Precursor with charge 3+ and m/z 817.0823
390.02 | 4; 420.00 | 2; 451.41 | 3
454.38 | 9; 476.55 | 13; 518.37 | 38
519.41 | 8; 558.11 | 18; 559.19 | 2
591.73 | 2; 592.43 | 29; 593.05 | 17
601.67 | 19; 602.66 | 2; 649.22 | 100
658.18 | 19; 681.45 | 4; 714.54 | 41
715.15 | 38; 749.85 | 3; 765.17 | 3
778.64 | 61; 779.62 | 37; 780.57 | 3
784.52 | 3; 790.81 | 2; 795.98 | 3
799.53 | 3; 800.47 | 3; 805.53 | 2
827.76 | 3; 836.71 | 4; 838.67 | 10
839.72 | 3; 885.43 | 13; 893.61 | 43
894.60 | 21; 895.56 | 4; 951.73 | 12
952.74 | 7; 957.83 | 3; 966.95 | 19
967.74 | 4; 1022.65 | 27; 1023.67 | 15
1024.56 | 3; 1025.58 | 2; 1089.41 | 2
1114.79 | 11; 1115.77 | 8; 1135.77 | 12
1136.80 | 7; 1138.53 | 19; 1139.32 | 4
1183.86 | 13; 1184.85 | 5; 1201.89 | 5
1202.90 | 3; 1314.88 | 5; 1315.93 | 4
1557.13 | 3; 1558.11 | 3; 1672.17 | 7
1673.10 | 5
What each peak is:
mz,ion
518.37,y4
681.45,y5 +Y
778.64,y6 +P
390.02,y6++
893.61,y7 +D
1022.65,y8 +E
1135.77,y9 +L
838.67,b4
951.73,b5 +L
476.55,b5++
1114.79,b6 +Y
558.11,b6++
1201.89,b7 +S
601.67,b7++
1314.88,b8 +L
658.18,b8++
714.54,b9++ +L
1557.13,b10 +E
1672.17,b11 +D
836.71,b11++
885.43,b12++ +P
966.95,b13++ +Y
1138.53,b16++ +PM[+15.9949]V
1183.86,b7-H2O
649.22,b8-H2O++
827.76,b11-H2O++
957.83,b13-H2O++
519.41,y4 iso1
779.62,y6 iso1
839.72,b4 iso1
894.60,y7 iso1
952.74,b5 iso1
1023.67,y8 iso1
1115.77,b6 iso1
1136.80,y9 iso1
1202.90,b7 iso1
1315.93,b8 iso1
1558.11,b10 iso1
1673.10,b11 iso1
Peptide candidates:
- [+304.2071]-QFEELYSLLEDPYPM[+15.9949]VR, probability 99%
Modifications: a TMTpro tag on the N-terminus and oxidation on M15
Molecular formula: C106[13C]7H170N22[15N]2O34S
Theoretical neutral mass: 2448.2208 Da
Mass error: +1.8 ppm
Share of listed intensity explained: 80%
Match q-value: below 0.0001
Order not fixed by the main ion series: Q1-E4, P14-V16

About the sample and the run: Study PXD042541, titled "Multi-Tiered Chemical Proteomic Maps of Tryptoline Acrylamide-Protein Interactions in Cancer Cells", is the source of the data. The sample was sourced from Homo sapiens. Sample details: strain: Ramos; material: cells. The digest was prepared with trypsin. For these spectra the fragmentation method was CID. Fragment tolerance: 0.5 m/z.